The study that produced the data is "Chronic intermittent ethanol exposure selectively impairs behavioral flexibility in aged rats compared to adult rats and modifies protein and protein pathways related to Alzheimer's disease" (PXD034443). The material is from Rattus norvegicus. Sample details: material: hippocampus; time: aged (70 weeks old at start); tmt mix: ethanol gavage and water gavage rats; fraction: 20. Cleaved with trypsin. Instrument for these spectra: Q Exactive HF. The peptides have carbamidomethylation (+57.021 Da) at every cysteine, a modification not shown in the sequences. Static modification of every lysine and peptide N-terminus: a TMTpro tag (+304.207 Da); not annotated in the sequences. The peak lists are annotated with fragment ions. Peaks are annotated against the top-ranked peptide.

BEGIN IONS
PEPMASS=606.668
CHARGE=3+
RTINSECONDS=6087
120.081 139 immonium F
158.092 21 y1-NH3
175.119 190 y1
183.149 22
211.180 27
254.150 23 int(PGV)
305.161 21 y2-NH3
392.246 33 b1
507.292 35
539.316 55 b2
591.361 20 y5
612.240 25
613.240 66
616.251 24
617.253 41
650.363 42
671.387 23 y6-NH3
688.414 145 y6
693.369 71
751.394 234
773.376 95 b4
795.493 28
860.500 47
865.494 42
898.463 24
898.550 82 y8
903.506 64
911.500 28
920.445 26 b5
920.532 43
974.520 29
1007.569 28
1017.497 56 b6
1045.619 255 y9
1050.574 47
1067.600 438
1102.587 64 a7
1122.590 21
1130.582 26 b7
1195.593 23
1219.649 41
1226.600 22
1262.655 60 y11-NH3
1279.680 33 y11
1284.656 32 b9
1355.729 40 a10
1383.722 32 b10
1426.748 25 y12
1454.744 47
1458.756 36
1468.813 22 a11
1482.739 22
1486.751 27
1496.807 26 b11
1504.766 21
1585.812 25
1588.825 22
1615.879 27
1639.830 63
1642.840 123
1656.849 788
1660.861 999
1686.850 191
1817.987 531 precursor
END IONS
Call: SFPDFPIPGVLFR + a sodium ion in place of a proton (+21.982 Da) (site open)
Posterior probability: 90%
Neutral mass: 1816.982 Da